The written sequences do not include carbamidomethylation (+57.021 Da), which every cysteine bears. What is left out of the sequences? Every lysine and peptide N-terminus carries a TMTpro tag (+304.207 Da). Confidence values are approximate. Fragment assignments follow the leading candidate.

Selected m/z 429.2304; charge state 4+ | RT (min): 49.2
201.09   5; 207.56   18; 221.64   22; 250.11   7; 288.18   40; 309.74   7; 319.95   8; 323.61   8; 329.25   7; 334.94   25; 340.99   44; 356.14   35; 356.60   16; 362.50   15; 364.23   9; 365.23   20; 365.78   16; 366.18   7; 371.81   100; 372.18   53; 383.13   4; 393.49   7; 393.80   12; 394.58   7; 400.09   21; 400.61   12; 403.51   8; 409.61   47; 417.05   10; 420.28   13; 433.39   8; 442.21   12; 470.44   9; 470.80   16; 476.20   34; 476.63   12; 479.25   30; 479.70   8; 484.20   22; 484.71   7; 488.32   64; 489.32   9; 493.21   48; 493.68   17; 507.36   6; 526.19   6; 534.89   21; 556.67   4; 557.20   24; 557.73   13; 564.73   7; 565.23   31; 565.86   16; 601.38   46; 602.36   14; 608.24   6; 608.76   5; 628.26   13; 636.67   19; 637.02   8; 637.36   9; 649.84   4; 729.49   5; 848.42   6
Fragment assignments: y2+ at 288.18; y4+ at 488.32; y5+ at 601.38; y6+ at 729.49; y6++ at 365.23; y9++ at 534.89; y10++ at 608.24; y11++ at 637.02; b1+ at 442.21; b1++ at 221.64; b5+ at 848.42; b6++ at 493.21; b7++ at 557.20; b7+++ at 372.18; b8+++ at 409.61; b10+++ at 476.20; y4+ M+1 at 489.32; y5+ M+1 at 602.36
Call: HGFSDHQIAEIR
Certainty: almost certain, 99%
Molecular formula: C69[13C]7H117N21[15N]2O22
Calculated monoisotopic mass: 1712.8919 Da
Mass error: +0.3 ppm
Bond coverage: 8 of 11
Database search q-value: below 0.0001
Precursor neutral mass: 1712.892 Da
Order taken from the database: S4-D5, A9-E10, I11-R12

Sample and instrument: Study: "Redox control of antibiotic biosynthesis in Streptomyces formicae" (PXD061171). The biological source of the sample is Streptomyces formicae. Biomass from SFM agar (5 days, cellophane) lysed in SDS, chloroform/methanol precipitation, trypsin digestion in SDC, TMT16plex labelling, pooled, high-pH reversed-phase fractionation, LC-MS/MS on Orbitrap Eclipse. Recorded for this sample: material: whole-cell biomass; medium: SFM agar; time: 5 days growth. The protease here was trypsin. Peptides were fragmented with CID and the spectra were recorded on Orbitrap Eclipse. Low-resolution MS/MS; allow 0.5 m/z on fragment masses.